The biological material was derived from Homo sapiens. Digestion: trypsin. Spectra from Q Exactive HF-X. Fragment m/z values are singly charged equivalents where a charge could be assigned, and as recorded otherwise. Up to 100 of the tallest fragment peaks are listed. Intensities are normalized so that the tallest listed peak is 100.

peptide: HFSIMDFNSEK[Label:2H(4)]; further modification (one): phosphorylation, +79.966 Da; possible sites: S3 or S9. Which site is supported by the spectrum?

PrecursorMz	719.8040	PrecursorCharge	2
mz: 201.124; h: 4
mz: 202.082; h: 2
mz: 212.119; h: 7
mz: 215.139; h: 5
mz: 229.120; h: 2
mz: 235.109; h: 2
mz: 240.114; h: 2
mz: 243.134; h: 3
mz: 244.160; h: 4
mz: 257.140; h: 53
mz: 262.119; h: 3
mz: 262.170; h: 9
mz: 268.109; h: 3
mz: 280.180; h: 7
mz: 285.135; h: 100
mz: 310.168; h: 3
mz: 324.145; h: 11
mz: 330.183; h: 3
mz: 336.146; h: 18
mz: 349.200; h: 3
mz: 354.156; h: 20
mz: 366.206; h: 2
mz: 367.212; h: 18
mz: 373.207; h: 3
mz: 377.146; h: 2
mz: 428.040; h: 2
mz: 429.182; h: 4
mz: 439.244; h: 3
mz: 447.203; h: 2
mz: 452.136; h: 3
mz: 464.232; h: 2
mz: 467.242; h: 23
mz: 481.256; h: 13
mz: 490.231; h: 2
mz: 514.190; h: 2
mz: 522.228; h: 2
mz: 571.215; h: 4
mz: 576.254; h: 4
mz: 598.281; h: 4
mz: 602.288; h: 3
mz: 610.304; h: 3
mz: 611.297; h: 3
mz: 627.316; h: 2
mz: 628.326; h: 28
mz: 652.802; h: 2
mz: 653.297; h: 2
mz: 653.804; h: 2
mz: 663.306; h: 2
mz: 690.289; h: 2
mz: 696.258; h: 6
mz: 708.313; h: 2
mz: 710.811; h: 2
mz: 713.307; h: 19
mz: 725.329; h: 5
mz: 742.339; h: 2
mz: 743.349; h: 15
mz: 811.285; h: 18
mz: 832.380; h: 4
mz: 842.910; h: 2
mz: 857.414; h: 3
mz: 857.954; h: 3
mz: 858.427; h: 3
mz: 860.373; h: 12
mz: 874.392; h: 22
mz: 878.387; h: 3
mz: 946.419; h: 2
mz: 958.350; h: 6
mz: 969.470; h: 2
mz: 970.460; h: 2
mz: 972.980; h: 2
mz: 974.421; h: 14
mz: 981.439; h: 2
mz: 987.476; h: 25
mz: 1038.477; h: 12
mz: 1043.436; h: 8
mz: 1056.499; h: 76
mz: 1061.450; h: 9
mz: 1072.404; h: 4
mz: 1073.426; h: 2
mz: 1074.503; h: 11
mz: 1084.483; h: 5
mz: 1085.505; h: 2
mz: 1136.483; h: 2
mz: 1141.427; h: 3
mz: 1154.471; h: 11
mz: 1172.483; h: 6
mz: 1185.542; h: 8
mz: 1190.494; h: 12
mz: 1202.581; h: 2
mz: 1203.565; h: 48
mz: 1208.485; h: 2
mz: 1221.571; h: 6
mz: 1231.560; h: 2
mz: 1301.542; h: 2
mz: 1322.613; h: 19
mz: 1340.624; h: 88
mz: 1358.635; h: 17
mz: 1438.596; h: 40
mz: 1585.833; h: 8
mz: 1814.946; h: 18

S3 fits y5 at 628.326, y7 at 874.392 and y8 at 987.476; the alternative, S9, fails to. Site = S3; peptide = HFS[Phospho]IMDFNSEK[Label:2H(4)].

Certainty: 99%
Peaks accounted for: 285.14 -> b2 | 1056.50 -> y9-98 | 257.14 -> a2 | 1203.57 -> y10-98 | 1438.60 -> prec | 628.33 -> y5 | 987.48 -> y8 | 467.24 -> b4-98 | 874.39 -> y7 | 354.16 -> b3-98 | 713.31 -> b6-98 | 367.21 -> y3 | 811.29 -> b6 | 743.35 -> y6 | 974.42 -> b8-98 | 481.26 -> y4 | 1190.49 -> b10-98 | 860.37 -> b7-98 | 1154.47 -> y9 | 262.17 -> y2-18 | 1061.45 -> b9-98 | 280.18 -> y2 | 696.26 -> b5 | 958.35 -> b7 | 1072.40 -> b8 | 571.22 -> b9-18(2+) | 429.18 -> y7-17(2+) | 598.28 -> b5-98 | 611.30 -> y5-17 | 1141.43 -> b9-18 | 452.14 -> b3 | 262.12 -> int FN | 349.20 -> y3-18 | 602.29 -> y10-98(2+) | 1301.54 -> y10 | 377.15 -> int DFN | 969.47 -> y8-18 | 464.23 -> y4-17 | 202.08 -> int NS